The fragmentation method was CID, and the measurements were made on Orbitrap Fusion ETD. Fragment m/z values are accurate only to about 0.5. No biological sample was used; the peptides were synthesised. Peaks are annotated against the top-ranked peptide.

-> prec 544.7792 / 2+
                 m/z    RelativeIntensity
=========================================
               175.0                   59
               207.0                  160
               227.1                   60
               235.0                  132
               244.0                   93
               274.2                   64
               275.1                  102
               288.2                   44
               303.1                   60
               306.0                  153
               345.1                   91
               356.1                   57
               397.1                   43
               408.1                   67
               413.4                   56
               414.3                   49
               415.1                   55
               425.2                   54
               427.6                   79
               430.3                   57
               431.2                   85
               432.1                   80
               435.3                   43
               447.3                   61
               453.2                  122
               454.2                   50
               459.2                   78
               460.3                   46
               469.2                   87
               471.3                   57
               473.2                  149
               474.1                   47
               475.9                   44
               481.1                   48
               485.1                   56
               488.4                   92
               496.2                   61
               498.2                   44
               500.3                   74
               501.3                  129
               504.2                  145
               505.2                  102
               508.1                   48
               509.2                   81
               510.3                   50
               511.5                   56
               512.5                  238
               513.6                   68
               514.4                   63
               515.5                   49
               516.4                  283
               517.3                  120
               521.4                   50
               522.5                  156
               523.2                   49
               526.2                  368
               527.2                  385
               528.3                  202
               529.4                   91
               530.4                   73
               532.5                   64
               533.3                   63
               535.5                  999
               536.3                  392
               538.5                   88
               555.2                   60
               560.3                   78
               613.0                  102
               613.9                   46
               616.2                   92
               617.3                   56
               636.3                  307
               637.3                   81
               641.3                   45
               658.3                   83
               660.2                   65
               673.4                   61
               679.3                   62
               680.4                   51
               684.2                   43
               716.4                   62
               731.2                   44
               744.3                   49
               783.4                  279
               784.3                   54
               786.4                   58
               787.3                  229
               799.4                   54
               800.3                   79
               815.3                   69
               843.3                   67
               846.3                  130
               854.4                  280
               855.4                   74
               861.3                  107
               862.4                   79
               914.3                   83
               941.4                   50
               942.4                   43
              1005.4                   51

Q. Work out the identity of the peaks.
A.
- y1 +R, 175.0
- y2 +V, 274.2
- y3 +A, 345.1
- y4 +Q, 473.2
- y5 +Y, 636.3
- y6 +F, 783.4
- y7 +A, 854.4
- y8 2+ +F, 501.3
- b2 +SF, 235.0
- b3 +A, 306.0
- b4 +F, 453.2
- b5 +Y, 616.2
- b6 +Q, 744.3
- b7 +A, 815.3
- b8 +V, 914.3
- a2, 207.0
- a4, 425.2
- a7, 787.3
- precursor-H2O 2+, 535.5
- b4 iso1, 454.2
- y4 iso1, 474.1
- y5 iso1, 637.3
- y6 iso1, 784.3
- y7 iso1, 855.4

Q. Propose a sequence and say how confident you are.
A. SFAFYQAVR, probability 0.99